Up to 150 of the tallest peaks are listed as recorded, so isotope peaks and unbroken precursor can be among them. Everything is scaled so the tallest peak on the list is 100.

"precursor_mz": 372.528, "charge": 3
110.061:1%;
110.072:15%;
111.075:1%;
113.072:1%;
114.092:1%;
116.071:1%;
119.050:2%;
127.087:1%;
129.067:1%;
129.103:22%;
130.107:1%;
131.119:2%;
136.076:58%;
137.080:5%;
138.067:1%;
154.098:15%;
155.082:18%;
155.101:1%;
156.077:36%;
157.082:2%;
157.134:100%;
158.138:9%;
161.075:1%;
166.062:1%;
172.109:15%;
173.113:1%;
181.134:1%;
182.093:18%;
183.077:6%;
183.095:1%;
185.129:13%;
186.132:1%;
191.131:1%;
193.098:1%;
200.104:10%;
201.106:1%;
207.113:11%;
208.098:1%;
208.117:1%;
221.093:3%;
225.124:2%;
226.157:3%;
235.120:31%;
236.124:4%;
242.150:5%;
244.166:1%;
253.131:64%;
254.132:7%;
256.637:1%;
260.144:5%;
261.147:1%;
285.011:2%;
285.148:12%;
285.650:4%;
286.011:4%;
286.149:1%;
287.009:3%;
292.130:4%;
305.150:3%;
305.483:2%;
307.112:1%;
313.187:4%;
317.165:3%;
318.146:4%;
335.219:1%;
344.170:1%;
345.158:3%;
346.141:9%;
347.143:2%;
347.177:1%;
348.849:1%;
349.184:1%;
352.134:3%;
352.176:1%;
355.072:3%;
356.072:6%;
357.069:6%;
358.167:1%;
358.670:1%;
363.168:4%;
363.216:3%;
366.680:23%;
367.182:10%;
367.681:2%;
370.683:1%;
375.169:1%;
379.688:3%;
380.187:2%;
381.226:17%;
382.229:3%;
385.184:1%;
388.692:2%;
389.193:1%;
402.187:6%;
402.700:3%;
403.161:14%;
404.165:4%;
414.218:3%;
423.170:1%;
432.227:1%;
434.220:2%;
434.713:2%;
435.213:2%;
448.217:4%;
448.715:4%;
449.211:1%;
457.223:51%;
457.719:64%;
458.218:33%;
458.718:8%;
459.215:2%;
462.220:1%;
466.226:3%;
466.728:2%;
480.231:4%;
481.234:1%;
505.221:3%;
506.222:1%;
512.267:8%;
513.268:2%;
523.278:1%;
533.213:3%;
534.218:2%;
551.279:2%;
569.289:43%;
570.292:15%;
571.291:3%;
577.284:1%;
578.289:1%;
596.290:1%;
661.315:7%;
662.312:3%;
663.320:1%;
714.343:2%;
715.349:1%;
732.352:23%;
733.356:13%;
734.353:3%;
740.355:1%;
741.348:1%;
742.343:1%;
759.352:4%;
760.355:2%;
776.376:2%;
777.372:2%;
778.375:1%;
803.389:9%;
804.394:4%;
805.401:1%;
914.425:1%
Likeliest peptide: AIQAYGMKPH (prob. 99%)
Modifications: none; Formula: C50H78N14O13S; Monoisotopic mass: 1114.5593 Da; Share of listed intensity explained: 70%; Bonds covered: 9 of 9; Source protein: Calponin-3 (CNN3, Q15417); Residues: 92-101; Organism: Homo sapiens; Observed mass: 1114.562 Da
Annotation:
157.13,a2
457.72,y8-NH3++
253.13,y2
136.08,immonium Y
569.29,y5
156.08,y1
458.22,y8-NH3++ iso1
235.12,y2-H2O
366.68,y6++
732.35,y6
381.23,y3
570.29,y5 iso1
172.11,int QA-CO
110.07,immonium H
185.13,b2
733.36,y6 iso1
285.15,y5++
367.18,y6++ iso1
200.10,int QA
158.14,a2 iso1
803.39,y7
458.72,y8-NH3++ iso2
512.27,y4
254.13,y2 iso1
260.14,int MK
242.15,int IQ
137.08,immonium Y iso1
292.13,int AYG
313.19,b3
804.39,y7 iso1
363.17,int QAY
236.12,y2-H2O iso1
285.65,y5++ iso1
480.23,int YGMK
734.35,y6 iso2
382.23,y3 iso1
221.09,int YG
466.23,y8++
352.13,int YGM
414.22,int GMKP
571.29,y5 iso2
317.17,int GMK
226.16,int KP
363.22,y3-H2O
513.27,y4 iso1
367.68,y6++ iso2
157.08,y1 iso1
466.73,y8++ iso1
459.22,y8-NH3++ iso3
423.17,int AYGM
349.18,y9+++ iso1
193.10,int YG-CO
348.85,y9+++
286.15,y5++ iso2
256.64,y4++
261.15,int MK iso1
138.07,y1-H2O
186.13,b2 iso1
201.11,int QA iso1
173.11,int QA-CO iso1
805.40,y7 iso2
111.08,immonium H iso1
358.17,y6-NH3++
432.23,b8++
914.43,y8-NH3
481.23,int YGMK iso1

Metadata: The sample originates from Homo sapiens. Fragmentation = HCD.